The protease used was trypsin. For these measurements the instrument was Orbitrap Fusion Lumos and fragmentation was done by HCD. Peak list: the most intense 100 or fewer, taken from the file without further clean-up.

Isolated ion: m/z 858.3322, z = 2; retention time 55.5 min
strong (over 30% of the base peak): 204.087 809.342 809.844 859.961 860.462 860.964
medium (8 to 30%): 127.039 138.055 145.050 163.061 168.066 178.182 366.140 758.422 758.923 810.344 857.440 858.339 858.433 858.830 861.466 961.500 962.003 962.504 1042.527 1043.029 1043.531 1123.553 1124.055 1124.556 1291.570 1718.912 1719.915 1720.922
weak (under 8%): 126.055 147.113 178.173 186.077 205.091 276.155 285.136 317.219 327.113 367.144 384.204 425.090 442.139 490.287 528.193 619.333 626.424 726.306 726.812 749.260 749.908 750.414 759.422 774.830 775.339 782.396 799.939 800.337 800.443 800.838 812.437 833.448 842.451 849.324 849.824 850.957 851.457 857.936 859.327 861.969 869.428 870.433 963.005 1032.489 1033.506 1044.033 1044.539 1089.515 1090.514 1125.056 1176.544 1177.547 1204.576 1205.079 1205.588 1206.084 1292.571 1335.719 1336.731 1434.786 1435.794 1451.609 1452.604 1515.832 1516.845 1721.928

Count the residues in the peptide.
Number of residues: 14.

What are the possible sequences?
S(ph)PC(cam)DSGYSYETIEK, 0.99

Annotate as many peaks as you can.
  147.113 y1 +K
  276.155 y2 +E
  490.287 y4 +TI
  619.333 y5 +E
  782.396 y6 +Y
  869.428 y7 +S
  1032.489 y8 +Y
  1089.515 y9 +G
  1176.544 y10 +S
  1291.570 y11 +D
  1451.609 y12 +C(cam)
  726.306 y12²⁺
  774.830 y13²⁺ +P
  425.090 b3 +S(ph)PC(cam)
  327.113 b3-H3PO4
  442.139 b4-H3PO4
  749.260 b7-H3PO4
  809.342 parent-H3PO4²⁺
  849.324 parent-H2O²⁺
  726.812 y12²⁺ isotope
  809.844 parent-H3PO4²⁺ isotope
  810.344 parent-H3PO4²⁺ 2nd isotope
  849.824 parent-H2O²⁺ isotope
  870.433 y7 isotope
  1090.514 y9 isotope
  1177.547 y10 isotope
  1292.571 y11 isotope
  1452.604 y12 isotope

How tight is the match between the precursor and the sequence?
Computed m/z 858.3290, giving +3.8 ppm error.

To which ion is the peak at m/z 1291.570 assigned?
Ion y11 is the peak at m/z 1291.570: the last 11 residues (DSGYSYETIEK), charge 1+.

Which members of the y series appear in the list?
y1, y2, y4, y5, y6, y7, y8, y9, y10, y11, y12 and y13.

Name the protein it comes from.
Microtubule-associated protein 1B (Map1b, P14873, Mus musculus), residues 1911 to 1924.